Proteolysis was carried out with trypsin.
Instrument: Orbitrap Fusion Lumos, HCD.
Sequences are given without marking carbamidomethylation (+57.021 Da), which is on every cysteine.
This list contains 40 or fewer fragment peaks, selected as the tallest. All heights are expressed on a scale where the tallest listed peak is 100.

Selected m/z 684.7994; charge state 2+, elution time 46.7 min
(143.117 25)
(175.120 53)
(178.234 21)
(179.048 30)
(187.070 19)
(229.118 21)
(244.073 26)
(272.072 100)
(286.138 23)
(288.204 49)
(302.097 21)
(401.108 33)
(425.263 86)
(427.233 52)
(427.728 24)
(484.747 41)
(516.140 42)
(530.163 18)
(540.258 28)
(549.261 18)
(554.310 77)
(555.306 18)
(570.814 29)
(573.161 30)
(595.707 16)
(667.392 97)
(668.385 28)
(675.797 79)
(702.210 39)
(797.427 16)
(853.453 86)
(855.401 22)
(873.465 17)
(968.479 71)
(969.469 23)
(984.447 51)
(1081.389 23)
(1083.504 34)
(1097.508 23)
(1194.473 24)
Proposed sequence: [Gln->pyro-Glu]-QCEDGELEHLR
Posterior probability: 99%
PTMs: cyclisation to pyroglutamate on the N-terminus
Calculated mass: 1367.5776 Da
Mass error: +4.9 ppm
Cleavages seen: 9 of 10
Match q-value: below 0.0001
Measured neutral mass: 1367.584 Da
Order not shown by the fragments: Q1-C2
Ions assigned:
| m/z | ion |
|---|---|
| 175.120 | y1 |
| 187.070 | int(GE) |
| 244.073 | a2 |
| 272.072 | b2 |
| 288.204 | y2 |
| 302.097 | int(EDG) |
| 401.108 | b3 |
| 425.263 | y3 |
| 427.233 | y7^2 |
| 484.747 | y8^2 |
| 516.140 | b4 |
| 540.258 | y9-H2O^2 |
| 549.261 | y9^2 |
| 554.310 | y4 |
| 573.161 | b5 |
| 667.392 | y5 |
| 675.797 | p-H2O^2 |
| 702.210 | b6 |
| 853.453 | y7 |
| 968.479 | y8 |
| 1081.389 | b9 |
| 1097.508 | y9 |
| 1194.473 | b10 |